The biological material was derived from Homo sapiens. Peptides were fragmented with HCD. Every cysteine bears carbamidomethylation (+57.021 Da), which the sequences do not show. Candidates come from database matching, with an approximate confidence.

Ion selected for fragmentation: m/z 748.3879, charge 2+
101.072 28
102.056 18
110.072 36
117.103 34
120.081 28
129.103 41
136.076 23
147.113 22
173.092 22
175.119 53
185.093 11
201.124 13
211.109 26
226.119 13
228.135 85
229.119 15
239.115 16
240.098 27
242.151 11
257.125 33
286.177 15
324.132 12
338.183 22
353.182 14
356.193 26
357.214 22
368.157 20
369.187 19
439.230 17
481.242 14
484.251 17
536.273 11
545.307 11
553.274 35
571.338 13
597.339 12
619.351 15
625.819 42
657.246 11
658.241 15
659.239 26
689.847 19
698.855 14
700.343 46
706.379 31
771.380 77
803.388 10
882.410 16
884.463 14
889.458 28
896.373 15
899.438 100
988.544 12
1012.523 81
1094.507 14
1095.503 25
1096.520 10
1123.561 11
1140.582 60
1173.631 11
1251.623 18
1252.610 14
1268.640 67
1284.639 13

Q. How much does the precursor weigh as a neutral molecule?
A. Take the m/z, subtract 1.00728, multiply what remains by 2, and you get 1494.761 Da.

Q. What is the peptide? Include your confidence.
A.
- VQQQLQAFNTYR - almost certain, 99%

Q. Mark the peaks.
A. y1 = 175.119 | y2 = 338.183 | y3 = 439.230 | y4 = 553.274 | y5 = 700.343 | y6 = 771.380 | y7 = 899.438 | y8 = 1012.523 | y9 = 1140.582 | y10 = 1268.640 | y11(2+) = 698.855 | b2 = 228.135 | b3 = 356.193 | b4 = 484.251 | b5 = 597.339 | y7-NH3 = 882.410 | y9-NH3 = 1123.561 | y10-NH3 = 1251.623 | y10-H2O(2+) = 625.819 | y11-H2O(2+) = 689.847 | b2-NH3 = 211.109 | internal QL = 242.151 | internal QQ = 257.125 | immonium Q = 101.072 | immonium F = 120.081 | immonium Y = 136.076

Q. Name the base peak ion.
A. It is y7 at m/z 899.438: the last 7 residues (QAFNTYR), charge 1+.